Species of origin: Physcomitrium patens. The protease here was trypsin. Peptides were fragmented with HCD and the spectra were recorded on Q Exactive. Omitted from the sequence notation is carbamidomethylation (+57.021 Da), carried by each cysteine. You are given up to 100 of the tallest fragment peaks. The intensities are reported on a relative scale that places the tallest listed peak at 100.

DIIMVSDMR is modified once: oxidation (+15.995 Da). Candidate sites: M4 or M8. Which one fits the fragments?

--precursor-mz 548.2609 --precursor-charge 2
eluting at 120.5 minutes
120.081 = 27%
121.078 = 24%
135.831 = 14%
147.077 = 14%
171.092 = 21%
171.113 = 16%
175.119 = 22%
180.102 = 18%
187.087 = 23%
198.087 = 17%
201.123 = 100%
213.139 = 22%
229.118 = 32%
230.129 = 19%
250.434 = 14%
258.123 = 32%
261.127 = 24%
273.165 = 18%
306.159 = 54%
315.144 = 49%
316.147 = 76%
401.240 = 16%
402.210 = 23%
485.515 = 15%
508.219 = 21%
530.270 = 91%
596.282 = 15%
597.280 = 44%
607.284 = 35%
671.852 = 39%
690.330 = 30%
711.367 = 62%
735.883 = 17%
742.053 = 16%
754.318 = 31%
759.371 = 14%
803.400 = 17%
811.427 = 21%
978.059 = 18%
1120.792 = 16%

Compatible with y2 at 306.159, y4 at 508.219 and y5 at 607.284: M4. Not compatible: M8. With the modification at M4, the peptide reads DIIM(+15.99)VSDMR.

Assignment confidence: very strong, 99%
Fragment annotation:
| m/z | ion |
|---|---|
| 175.119 | y1 |
| 201.123 | a2 |
| 229.118 | b2 |
| 306.159 | y2 |
| 508.219 | y4 |
| 607.284 | y5 |
| 754.318 | y6 |